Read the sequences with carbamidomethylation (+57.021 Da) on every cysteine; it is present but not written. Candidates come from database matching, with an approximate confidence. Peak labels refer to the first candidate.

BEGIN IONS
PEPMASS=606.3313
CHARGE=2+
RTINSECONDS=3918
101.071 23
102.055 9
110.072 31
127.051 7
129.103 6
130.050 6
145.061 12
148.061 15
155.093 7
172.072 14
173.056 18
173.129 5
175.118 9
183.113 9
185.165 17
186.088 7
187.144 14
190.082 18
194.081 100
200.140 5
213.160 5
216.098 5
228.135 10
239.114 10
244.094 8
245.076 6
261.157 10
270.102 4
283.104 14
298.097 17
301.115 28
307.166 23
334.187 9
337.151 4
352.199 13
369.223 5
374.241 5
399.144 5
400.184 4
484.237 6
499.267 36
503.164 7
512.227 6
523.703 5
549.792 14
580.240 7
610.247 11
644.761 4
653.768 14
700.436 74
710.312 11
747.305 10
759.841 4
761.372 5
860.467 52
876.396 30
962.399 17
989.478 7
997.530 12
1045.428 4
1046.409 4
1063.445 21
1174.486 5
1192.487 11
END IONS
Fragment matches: 175.118: y1; 700.436: y6; 860.467: y7; 997.530: y8; 499.267: y8(2+); 549.792: y9(2+); 352.199: b3; 512.227: b4; 334.187: b3-18; 187.144: a2; 484.237: a4; 399.144: int. THC; 110.072: H immonium
Proposed peptide: ITHCPTLLTR, 99%
Theoretical neutral mass: 1210.6492 Da
Share of listed intensity explained: 31%
Backbone bonds with an ion: 5 of 9
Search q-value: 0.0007
Measured neutral mass: 1210.648 Da

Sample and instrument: Sample details: organism: Gallus gallus; fraction: high-pH fraction 7. Proteolytic enzyme: trypsin. The spectra come from Q Exactive, and fragmentation was by HCD.